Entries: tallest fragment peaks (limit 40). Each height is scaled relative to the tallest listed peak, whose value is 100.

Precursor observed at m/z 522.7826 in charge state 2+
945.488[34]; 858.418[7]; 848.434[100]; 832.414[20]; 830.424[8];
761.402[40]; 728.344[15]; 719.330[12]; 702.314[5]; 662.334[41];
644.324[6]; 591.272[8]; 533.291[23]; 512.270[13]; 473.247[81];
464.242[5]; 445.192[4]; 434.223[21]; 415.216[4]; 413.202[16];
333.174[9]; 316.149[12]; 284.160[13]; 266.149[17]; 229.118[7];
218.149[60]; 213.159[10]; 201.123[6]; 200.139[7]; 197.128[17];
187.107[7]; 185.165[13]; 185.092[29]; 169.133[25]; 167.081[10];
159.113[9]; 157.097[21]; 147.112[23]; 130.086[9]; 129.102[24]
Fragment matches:
- 147.11: y1
- 218.15: y2
- 333.17: y3
- 434.22: y4
- 533.29: y5
- 662.33: y6
- 761.40: y7
- 848.43: y8
- 945.49: y9
- 473.25: y9(2+)
- 197.13: b2
- 284.16: b3
- 512.27: b5
- 129.10: y1-H2O
- 130.09: y1-NH3
- 200.14: y2-H2O
- 201.12: y2-NH3
- 316.15: y3-NH3
- 644.32: y6-H2O
- 830.42: y8-H2O
- 464.24: y9-H2O(2+)
- 266.15: b3-H2O
- 169.13: a2
- 157.10: internal-PS-CO
- 159.11: internal-SV-CO
- 167.08: internal-PS-H2O
- 185.09: internal-PS
- 187.11: internal-SV
- 229.12: internal-VE
- 413.20: internal-PSVE
- 415.22: internal-SVEV
- 445.19: internal-EVTD
Plausible peptides:
* VPSVEVTDAK (confidence 99%)
Formula: C45H77N11O17; Precursor error: +0.7 ppm; Matched intensity: 89%; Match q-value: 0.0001; Measured neutral mass: 1043.551 Da; Residues whose order the peaks leave open: none

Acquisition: The sample is from Marchantia polymorpha. Protease: trypsin. Data were collected with HCD fragmentation on Orbitrap Exploris 480.